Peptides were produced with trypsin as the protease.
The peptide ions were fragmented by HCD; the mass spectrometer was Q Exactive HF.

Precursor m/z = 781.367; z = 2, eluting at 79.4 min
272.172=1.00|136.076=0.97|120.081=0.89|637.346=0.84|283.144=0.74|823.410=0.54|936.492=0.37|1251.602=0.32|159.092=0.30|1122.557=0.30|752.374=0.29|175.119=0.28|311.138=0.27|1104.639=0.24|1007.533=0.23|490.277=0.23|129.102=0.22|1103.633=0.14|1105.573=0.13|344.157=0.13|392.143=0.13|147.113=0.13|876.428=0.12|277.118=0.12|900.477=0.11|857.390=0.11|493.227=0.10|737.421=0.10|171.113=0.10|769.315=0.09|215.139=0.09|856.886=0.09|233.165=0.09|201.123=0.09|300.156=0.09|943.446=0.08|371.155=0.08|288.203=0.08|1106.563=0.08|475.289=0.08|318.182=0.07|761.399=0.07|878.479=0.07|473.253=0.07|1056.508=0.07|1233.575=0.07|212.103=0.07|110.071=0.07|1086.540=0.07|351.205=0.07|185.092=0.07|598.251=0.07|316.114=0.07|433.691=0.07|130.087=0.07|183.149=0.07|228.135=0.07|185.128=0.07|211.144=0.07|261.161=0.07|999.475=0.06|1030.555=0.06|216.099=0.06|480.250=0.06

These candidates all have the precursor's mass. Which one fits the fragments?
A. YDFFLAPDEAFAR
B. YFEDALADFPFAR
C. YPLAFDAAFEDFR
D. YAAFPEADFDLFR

YFEDALADFPFAR, option B. Count of matched b and y ions: 2 for A, 10 for B, 1 for C and 1 for D.

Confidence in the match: almost certain
Peak assignments:
| m/z | ion |
|---|---|
| 120.08 | immonium F |
| 136.08 | immonium Y |
| 175.12 | y1 |
| 185.13 | internal-AL |
| 277.12 | internal-FE |
| 283.14 | a2 |
| 300.16 | internal-DAL |
| 311.14 | b2 |
| 316.11 | internal-EDA |
| 392.14 | internal-FED |
| 473.25 | y4-17 |
| 490.28 | y4 |
| 637.35 | y5 |
| 752.37 | y6 |
| 823.41 | y7 |
| 936.49 | y8 |
| 1007.53 | y9 |
| 1122.56 | y10 |
| 1251.60 | y11 |